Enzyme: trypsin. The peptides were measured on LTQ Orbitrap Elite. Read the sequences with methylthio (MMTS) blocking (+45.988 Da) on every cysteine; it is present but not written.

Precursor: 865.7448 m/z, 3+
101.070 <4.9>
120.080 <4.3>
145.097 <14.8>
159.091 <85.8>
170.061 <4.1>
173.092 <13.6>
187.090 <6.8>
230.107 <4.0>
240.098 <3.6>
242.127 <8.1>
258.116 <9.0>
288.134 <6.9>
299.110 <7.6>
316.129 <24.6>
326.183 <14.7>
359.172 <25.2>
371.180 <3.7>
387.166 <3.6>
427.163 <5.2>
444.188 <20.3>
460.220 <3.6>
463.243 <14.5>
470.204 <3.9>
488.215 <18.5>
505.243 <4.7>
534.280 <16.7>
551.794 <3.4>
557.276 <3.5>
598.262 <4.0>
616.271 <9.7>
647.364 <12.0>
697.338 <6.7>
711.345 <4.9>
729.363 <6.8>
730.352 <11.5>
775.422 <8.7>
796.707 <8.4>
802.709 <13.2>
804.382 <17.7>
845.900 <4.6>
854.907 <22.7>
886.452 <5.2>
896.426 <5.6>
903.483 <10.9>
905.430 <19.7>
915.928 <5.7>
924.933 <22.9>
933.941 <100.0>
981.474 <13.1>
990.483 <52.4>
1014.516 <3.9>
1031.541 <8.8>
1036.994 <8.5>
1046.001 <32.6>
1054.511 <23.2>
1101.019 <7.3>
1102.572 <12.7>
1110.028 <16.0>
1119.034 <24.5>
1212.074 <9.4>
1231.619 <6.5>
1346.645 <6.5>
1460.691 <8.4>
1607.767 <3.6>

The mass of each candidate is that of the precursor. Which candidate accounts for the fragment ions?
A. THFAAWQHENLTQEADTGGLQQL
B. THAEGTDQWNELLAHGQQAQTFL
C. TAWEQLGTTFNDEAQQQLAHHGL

C fits best.

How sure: firm
Peaks accounted for: y3+ (326.18) | y4+ (463.24) | y5+ (534.28) | y6+ (647.36) | y7+ (775.42) | y8+ (903.48) | y9+ (1031.54) | y10+ (1102.57) | y10++ (551.79) | y11+ (1231.62) | y12+ (1346.65) | y13+ (1460.69) | y14+ (1607.77) | y14++ (804.38) | y15++ (854.91) | y16++ (905.43) | y17++ (933.94) | y18++ (990.48) | y19++ (1054.51) | y20++ (1119.03) | y21++ (1212.07) | b2+ (173.09) | b3+ (359.17) | b4+ (488.22) | b5+ (616.27) | b6+ (729.36) | y8-NH3+ (886.45) | y9-NH3+ (1014.52) | y15-H2O++ (845.90) | y16-H2O++ (896.43) | y17-H2O++ (924.93) | y18-H2O++ (981.47) | y19-NH3++ (1046.00) | y20-H2O++ (1110.03) | b4-H2O+ (470.20) | b5-H2O+ (598.26) | b6-H2O+ (711.35) | a2+ (145.10) | a4+ (460.22) | int WE-CO (288.13) | int WE (316.13) | int AWE (387.17) | int WEQ (444.19) | int WEQL (557.28) | Q immonium (101.07) | F immonium (120.08) | W immonium (159.09)